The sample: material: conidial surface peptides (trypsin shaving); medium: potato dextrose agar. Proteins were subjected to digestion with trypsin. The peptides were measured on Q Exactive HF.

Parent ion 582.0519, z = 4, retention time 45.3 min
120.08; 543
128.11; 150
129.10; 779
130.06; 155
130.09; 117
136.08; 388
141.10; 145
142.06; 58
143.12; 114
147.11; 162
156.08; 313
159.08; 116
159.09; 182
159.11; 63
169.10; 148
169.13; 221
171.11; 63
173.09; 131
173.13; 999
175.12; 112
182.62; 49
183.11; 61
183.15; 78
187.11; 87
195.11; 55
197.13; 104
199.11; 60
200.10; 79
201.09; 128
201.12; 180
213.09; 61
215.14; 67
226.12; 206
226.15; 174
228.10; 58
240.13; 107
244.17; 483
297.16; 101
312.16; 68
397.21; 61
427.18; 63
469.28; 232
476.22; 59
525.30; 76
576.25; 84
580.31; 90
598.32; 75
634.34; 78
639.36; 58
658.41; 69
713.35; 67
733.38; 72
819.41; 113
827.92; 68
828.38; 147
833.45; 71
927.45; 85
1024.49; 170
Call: TVPAQKAQKWYPVDDEPQPK (90%)
PTMs: none
Elemental formula: C106H161N27O32
Theoretical neutral mass: 2324.1801 Da
Bond coverage: 9 of 19
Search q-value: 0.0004
Stretches of unproven order: T1-V2, P3-Y11, P17-Q18
Fragment ions: y1 (147.11), y2 (244.17), y4 (469.28), y5 (598.32), y6 (713.35), y7 (828.38), y8 (927.45), y9 (1024.49), b2 (201.12), y1-H2O (129.10), y1-NH3 (130.09), y2-H2O (226.15), y5-H2O (580.31), b2-H2O (183.11), a2 (173.13), int(PAQ) (297.16), int(PVD) (312.16), int(PVDD) (427.18), imm Y (136.08), imm W (159.09)